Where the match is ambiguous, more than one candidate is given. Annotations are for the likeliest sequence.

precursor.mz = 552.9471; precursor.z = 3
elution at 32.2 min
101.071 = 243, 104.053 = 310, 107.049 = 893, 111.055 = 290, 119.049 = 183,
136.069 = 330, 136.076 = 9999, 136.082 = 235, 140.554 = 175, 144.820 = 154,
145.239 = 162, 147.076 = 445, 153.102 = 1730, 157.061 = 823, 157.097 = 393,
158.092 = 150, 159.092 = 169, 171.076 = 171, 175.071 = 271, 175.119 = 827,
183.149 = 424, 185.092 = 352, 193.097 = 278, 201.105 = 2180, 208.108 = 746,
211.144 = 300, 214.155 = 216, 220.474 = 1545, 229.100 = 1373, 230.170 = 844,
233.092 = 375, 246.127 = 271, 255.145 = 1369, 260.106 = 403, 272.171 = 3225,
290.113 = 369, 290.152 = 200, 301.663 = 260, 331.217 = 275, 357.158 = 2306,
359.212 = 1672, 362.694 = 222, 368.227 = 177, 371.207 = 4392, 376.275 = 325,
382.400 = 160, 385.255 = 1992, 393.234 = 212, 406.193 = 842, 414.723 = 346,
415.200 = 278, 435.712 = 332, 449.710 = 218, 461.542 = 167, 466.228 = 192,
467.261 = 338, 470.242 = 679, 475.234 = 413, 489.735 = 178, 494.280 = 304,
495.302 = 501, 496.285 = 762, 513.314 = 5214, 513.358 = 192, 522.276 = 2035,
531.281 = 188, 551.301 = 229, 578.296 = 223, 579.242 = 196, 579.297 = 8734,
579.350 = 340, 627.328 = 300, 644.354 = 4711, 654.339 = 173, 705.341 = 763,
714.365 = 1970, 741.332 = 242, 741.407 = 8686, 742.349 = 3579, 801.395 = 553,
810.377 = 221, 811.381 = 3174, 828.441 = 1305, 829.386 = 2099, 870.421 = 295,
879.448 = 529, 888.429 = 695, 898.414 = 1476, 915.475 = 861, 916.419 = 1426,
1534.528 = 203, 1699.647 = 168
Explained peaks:
- 101.071: imm(Q)
- 104.053: imm(M)
- 136.076: imm(Y)
- 147.076: internal SS-28
- 157.061: internal SS-18
- 157.097: internal SP-28
- 158.092: y1-17
- 175.071: internal SS
- 175.119: y1
- 183.149: internal IP-28
- 185.092: internal SP
- 201.105: internal PM-28
- 211.144: internal IP
- 229.100: internal PM
- 230.170: cleaved tag
- 255.145: y2-17
- 260.106: internal MQ
- 272.171: y2
- 331.217: a1
- 357.158: internal PMQ
- 359.212: b1
- 362.694: y6-17^2
- 368.227: y3-17
- 371.207: y6^2
- 385.255: y3
- 414.723: y7^2
- 470.242: internal PMQI
- 494.280: a2
- 495.302: y4-18
- 496.285: y4-17
- 513.314: y4
- 522.276: b2
- 551.301: a3
- 579.297: b3
- 627.328: y5-17
- 644.354: y5
- 741.407: y6
- 801.395: a5
- 811.381: b5-18
- 828.441: y7
- 829.386: b5
- 888.429: a6
- 898.414: b6-18
- 915.475: y8
- 916.419: b6
Call: [+229.1629]-EYGYSSPMQIPR
Reliability: 99%
Mods: a TMT 6/10/11-plex tag on the N-terminus
Molecular formula: C71[13C]4H114N17[15N]O22S
Precursor mass error: +0.9 ppm
Bond coverage: 11 of 11
Protein match: Large ribosomal subunit protein uL5 (rplE, A0A6P1ZE47)
Location: 19-30
Residues the ladder does not order: none

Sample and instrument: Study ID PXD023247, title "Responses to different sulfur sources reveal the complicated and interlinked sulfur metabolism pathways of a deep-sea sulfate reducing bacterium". Taxonomy: Oceanidesulfovibrio marinus. Sample details: run type: fraction series; strain: CS1; material: cells. Digestion protease: trypsin. Fragmentation: HCD; instrument: Q Exactive Plus.